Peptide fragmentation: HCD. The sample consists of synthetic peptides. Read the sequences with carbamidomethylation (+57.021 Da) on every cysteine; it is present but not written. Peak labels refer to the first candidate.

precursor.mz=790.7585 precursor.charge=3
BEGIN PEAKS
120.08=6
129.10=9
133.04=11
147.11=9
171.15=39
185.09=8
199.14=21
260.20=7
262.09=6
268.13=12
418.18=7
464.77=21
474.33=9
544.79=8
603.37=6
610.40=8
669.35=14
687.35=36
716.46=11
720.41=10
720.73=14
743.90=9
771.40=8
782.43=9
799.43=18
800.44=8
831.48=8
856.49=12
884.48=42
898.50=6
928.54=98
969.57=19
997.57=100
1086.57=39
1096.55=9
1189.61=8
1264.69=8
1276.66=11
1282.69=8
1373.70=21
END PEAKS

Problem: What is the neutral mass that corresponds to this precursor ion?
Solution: 2369.254 Da, which is the difference m/z − 1.00728 multiplied by 3.

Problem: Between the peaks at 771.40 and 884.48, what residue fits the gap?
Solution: Observed 113.08, residue mass 113.08, matched to leucine or isoleucine (L/I).

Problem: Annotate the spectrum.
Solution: y1 = 147.11 | y2 = 260.20 | y4 = 474.33 | y5 = 603.37 | y6 = 716.46 | y7 = 831.48 | y8 = 928.54 | y8 2+ = 464.77 | y9 2+ = 544.79 | y10 = 1189.61 | y11 = 1276.66 | y12 = 1373.70 | y12 2+ = 687.35 | y13 2+ = 743.90 | y14 2+ = 800.44 | y19 2+ = 1086.57 | b2 = 199.14 | b7 = 771.40 | b8 = 884.48 | b9 = 997.57 | y1-H2O = 129.10 | b12-H2O = 1264.69 | a2 = 171.15 | a8 = 856.49 | a9 = 969.57 | int. PS = 185.09 | int. TC = 262.09 | int. PDLETL = 669.35 | imm. C(cam) = 133.04

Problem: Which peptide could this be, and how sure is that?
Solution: VVTEERGILPSTCPDLETLLK - 0.99

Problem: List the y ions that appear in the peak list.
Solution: y1, y2, y4, y5, y6, y7, y8, y9, y10, y11, y12, y13, y14 and y19.

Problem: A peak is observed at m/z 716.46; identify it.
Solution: It is y6 at m/z 716.46: the last 6 residues (LETLLK), charge 1+.